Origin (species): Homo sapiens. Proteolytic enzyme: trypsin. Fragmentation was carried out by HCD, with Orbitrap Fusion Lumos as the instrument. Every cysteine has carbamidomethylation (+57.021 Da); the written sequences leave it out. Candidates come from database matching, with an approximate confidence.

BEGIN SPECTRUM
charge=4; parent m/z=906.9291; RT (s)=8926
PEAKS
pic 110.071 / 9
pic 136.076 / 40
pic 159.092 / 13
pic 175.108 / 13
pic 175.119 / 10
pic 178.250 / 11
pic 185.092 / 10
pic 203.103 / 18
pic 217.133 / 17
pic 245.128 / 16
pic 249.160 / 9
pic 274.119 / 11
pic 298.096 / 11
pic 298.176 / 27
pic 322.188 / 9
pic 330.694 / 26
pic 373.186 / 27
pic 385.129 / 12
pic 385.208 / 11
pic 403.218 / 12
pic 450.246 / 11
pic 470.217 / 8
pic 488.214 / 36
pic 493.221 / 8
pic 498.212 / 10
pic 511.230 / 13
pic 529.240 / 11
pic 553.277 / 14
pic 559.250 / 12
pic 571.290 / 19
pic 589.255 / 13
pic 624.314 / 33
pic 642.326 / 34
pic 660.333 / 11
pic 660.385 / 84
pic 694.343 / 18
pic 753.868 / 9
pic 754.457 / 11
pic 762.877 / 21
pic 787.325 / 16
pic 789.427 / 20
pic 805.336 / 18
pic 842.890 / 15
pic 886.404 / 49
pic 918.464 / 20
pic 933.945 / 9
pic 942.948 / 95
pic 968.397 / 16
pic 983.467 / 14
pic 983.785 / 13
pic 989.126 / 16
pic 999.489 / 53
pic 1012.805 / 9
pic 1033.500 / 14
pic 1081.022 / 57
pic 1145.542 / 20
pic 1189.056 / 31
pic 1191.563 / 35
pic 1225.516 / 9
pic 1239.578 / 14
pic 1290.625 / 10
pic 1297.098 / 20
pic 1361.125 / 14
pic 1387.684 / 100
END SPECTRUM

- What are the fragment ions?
  y1 = 175.12; y2 = 322.19; y3 = 450.25; y5 = 660.39; y5^2 = 330.69; y6 = 789.43; y7 = 918.46; y8 = 1033.50; y10 = 1191.56; y11 = 1290.63; y12 = 1387.68; y12^2 = 694.34; y13^2 = 762.88; y14^2 = 842.89; y15^2 = 886.40; y16^2 = 942.95; y17^2 = 999.49; y18^2 = 1081.02; y19^2 = 1145.54; y20^2 = 1189.06; y21^2 = 1239.58; y22^2 = 1297.10; y23^2 = 1361.13; y25^3 = 989.13; y26^3 = 1012.81; b2 = 203.10; b4 = 403.22; b6 = 660.33; y13-18^2 = 753.87; y16-18^2 = 933.95; b2-18 = 185.09; b3-18 = 298.18; b4-18 = 385.21; b5-18 = 571.29; b6-18 = 642.33; a2 = 175.11; int(PF-28) = 217.13; int(PF) = 245.13; int(SW) = 274.12; int(CH) = 298.10; int(PFQ) = 373.19; int(SCH) = 385.13; int(PFQD) = 488.21; int(ISCH) = 498.21; Imm-H = 110.07; Imm-Y = 136.08; Imm-W = 159.09

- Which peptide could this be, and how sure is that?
  TTISWAPFQDTSEYIISCHPVGTDEEPLQFR
Certainty: 0.99

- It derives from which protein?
  Fibronectin (FN1, P02751), residues 2210 to 2240.

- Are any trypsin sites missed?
  No, none.

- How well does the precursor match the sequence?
  Error -0.2 ppm vs. calculated m/z 906.9292.

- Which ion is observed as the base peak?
  Identity of m/z 1387.684: y12 - the last 12 residues (PVGTDEEPLQFR), charge 1+.